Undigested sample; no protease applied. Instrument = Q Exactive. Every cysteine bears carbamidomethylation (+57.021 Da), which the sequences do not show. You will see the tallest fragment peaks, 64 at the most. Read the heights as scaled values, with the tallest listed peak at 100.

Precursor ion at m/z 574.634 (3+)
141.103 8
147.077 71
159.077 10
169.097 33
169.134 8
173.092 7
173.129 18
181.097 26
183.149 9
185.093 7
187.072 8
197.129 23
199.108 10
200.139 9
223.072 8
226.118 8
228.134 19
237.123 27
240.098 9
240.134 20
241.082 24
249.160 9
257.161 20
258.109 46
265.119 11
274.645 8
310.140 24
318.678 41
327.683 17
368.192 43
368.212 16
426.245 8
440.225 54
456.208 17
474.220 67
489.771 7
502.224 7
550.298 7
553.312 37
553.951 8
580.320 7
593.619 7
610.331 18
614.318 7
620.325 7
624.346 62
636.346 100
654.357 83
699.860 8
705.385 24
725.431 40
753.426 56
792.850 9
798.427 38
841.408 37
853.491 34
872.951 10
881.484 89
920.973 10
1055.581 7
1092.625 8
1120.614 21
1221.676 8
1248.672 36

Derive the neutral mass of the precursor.
M = (m/z − 1.00728) × 3 = 1720.880 Da.

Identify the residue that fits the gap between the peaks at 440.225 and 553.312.
Taking the difference yields 113.087, in agreement with leucine or isoleucine (L/I), residue mass 113.084.

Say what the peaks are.
141.10 -> internal PA-CO, 147.08 -> y(1), 169.10 -> internal PA, 181.10 -> internal PT-H2O, 199.11 -> internal PT, 200.14 -> internal VQ-CO, 226.12 -> internal QP, 228.13 -> internal VQ, 240.13 -> internal PAA, 258.11 -> y(2)-H2O, 318.68 -> b(6)-H2O++, 327.68 -> b(6)++, 368.19 -> internal QPAA, 368.21 -> b(7)-H2O++, 440.23 -> b(4), 456.21 -> y(4)-H2O, 474.22 -> y(4), 489.77 -> b(9)++, 553.31 -> b(5), 636.35 -> b(6)-H2O, 654.36 -> b(6), 725.43 -> a(7), 753.43 -> b(7), 841.41 -> y(8), 853.49 -> a(8), 881.48 -> b(8), 1120.61 -> b(11), 1248.67 -> b(12)

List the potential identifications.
{"RGPEITVQPAAQPTEQ": "high"}

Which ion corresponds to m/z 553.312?
m/z 553.312 is labelled b(5), which refers to the first 5 residues (RGPEI), charge 1+.